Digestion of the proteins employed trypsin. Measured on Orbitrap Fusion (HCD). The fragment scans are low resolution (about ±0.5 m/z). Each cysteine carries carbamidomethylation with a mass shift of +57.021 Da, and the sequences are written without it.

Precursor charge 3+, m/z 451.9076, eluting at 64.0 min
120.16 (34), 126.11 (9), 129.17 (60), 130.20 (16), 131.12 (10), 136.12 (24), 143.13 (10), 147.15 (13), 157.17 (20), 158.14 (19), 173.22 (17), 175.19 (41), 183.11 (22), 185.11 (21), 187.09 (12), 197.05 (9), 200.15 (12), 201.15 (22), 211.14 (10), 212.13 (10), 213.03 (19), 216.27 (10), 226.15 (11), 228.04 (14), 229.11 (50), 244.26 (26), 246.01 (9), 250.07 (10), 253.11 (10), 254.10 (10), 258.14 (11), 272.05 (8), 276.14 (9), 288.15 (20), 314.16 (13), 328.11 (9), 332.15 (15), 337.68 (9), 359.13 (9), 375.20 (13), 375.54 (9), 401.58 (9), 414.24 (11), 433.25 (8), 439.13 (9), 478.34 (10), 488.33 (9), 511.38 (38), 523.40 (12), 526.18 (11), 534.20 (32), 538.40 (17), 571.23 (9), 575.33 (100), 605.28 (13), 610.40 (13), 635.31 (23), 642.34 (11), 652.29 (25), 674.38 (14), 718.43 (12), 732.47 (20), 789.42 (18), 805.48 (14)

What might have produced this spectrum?
* VKFETPNYSLR [99%]

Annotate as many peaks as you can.
m/z 120.16: F immonium
m/z 136.12: Y immonium
m/z 175.19: y1
m/z 200.15: a2
m/z 211.14: b2-NH3
m/z 228.04: b2
m/z 288.15: y2
m/z 375.20: y3 or b3
m/z 534.20: b9(2+)
m/z 538.40: y4
m/z 605.28: b5
m/z 652.29: y5

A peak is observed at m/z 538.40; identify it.
m/z 538.40 is due to y4, that is, the last 4 residues (YSLR), charge 1+.